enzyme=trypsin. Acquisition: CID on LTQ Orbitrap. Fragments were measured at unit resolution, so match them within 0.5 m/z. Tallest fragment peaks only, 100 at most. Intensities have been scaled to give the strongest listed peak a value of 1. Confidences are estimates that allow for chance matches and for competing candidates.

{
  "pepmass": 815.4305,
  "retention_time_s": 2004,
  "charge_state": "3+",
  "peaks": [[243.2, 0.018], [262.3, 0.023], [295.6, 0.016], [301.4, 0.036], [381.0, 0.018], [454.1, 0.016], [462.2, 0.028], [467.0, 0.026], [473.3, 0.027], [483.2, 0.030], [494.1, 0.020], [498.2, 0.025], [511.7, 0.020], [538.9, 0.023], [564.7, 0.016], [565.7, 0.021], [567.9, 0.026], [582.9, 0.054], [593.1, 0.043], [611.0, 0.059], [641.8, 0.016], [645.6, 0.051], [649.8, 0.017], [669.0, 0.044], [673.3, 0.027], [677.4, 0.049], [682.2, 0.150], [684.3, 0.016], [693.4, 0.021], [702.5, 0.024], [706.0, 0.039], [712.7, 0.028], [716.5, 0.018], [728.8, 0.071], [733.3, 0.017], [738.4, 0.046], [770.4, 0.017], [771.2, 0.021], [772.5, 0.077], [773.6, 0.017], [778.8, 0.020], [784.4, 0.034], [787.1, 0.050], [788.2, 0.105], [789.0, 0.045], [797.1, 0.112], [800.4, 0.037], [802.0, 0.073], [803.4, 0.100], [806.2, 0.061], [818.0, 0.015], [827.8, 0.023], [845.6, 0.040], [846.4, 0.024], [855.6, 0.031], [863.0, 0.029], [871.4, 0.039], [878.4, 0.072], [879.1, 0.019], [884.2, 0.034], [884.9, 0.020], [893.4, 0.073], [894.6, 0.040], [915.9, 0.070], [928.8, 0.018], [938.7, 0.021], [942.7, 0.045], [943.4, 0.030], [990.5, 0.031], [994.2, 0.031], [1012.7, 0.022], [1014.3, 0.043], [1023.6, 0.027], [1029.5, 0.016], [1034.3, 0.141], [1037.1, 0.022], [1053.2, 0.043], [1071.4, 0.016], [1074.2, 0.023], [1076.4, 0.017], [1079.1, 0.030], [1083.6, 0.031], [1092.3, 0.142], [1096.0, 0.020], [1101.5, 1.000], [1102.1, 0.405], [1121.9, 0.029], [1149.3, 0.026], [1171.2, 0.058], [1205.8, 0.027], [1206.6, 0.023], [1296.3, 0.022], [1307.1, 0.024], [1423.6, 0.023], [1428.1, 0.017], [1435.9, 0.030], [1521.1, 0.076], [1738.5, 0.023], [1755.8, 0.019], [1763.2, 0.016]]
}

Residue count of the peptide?
22 residues.

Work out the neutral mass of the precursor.
The m/z less the proton mass (1.00728), all multiplied by 3, is 2443.270 Da.

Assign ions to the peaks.
262.3 is y2; 772.5 is y7; 1034.3 is y9; 878.4 is y16²⁺; 1053.2 is y19²⁺; 1101.5 is y20²⁺; 706.0 is b13²⁺; 893.4 is b16²⁺; 1092.3 is b20²⁺; 773.6 is y7 isotope

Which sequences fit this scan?
  NKPTFTPHVDTGDYVIVINADK - 99%